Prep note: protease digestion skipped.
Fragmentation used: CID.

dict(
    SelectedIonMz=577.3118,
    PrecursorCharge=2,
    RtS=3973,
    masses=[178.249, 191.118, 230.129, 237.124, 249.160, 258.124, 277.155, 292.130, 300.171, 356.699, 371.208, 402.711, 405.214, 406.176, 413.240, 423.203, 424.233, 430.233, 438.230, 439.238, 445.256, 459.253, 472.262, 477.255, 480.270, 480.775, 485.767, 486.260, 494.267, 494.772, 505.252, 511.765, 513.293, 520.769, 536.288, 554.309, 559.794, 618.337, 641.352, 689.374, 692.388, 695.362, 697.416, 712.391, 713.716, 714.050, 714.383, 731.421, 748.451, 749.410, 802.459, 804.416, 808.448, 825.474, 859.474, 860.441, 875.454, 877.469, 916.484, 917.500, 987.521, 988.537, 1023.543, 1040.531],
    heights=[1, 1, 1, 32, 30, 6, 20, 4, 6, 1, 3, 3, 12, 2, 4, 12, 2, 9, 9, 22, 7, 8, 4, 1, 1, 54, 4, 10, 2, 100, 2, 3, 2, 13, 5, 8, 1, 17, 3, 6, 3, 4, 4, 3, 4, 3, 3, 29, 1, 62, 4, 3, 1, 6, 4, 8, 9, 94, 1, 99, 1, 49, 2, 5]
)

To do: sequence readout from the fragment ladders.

The precursor has m/z 577.3118 and charge 2+, which gives a neutral mass of 1152.609 Da.

Start at 19.018 (water plus a proton) and follow the y series from the C-terminus:
y2 237.124: +218.106 = tentatively A + F, order unknown
y3 423.203: +186.079 = W
y4 536.288: +113.085 = L/I
y5 692.388: +156.100 = R
y6 749.410: +57.022 = G
y7 877.469: +128.059 = Q
y8 1040.531: +163.062 = Y
MH+ - last y ion: 113.09 = L/I

b series from the N-terminal end, starting value H+ (1.007):
b2 277.155: +276.148 = tentatively L/I + Y, order unknown
b3 405.214: +128.059 = Q
b5 618.337: +213.123 = tentatively G + R, or N + V, order unknown
b6 731.421: +113.084 = L/I
b7 917.500: +186.079 = W
b8 988.537: +71.037 = A
Last b ion to whole peptide (MH+, less water): 147.07 = F

The peptide matched here is IYQGRLWAF; its mass is calculated as 1152.608 Da. Telling L from I takes more than these masses.

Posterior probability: 99%
Fragment assignments: 494.772 b8++, 917.500 b7, 877.469 y7, 749.410 y6, 988.537 b8, 237.124 y2, 249.160 a2, 731.421 b6, 439.238 y7++, 277.155 b2, 618.337 b5, 520.769 y8++, 423.203 y3, 405.214 b3, 486.260 b8-NH3++, 860.441 y7-NH3, 459.253 b7++, 300.171 internal-LW, 258.124 internal-WA, 536.288 y4, 1040.531 y8, 292.130 internal-YQ, 485.767 b8-H2O++, 692.388 y5, 371.208 internal-LWA, 505.252 internal-YQGR, 513.293 internal-GRLW, 230.129 internal-WA-CO